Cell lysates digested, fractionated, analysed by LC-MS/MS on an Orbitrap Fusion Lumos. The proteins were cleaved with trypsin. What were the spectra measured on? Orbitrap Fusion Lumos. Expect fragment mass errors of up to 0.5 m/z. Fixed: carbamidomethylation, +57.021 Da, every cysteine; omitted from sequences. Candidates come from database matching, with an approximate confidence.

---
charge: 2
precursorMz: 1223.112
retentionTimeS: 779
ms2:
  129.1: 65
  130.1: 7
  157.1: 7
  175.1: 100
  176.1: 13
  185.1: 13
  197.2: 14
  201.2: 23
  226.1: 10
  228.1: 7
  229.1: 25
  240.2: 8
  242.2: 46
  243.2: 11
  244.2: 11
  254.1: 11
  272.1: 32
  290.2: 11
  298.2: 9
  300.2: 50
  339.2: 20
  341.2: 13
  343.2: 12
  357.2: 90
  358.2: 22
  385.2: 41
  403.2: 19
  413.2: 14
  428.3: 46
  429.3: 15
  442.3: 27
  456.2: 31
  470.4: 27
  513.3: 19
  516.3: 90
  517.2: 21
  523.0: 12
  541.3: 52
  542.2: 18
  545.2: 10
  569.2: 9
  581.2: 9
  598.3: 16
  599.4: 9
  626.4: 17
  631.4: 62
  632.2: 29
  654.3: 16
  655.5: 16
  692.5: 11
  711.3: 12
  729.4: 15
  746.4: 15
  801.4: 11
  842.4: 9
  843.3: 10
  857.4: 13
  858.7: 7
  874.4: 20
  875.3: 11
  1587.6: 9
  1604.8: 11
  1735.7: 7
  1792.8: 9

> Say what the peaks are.
175.1  y1
290.2  y2
403.2  y3
516.3  y4
631.4  y5
746.4  y6
874.4  y7
242.2  b2
357.2  b3
470.4  b4
541.3  b5
654.3  b6
711.3  b7
842.4  b8
157.1  y1-H2O
272.1  y2-H2O
385.2  y3-H2O
857.4  y7-NH3
858.7  y14-H2O(2+)
339.2  b3-H2O
442.3  a4
513.3  a5
626.4  a6
729.4  y6-NH3 or y12-H2O(2+)
358.2  b3 isotope
517.2  y4 isotope
542.2  b5 isotope
632.2  y5 isotope
875.3  y7 isotope

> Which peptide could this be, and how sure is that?
LKDIALGMQTEIEEQDDILDR
Probability: 0.99

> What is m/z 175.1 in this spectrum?
m/z 175.1 is due to y1, that is, the last residue (R), charge 1+.

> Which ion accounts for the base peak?
m/z 175.1 is y1: the last residue (R), charge 1+.

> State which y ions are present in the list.
y1, y2, y3, y4, y5, y6 and y7.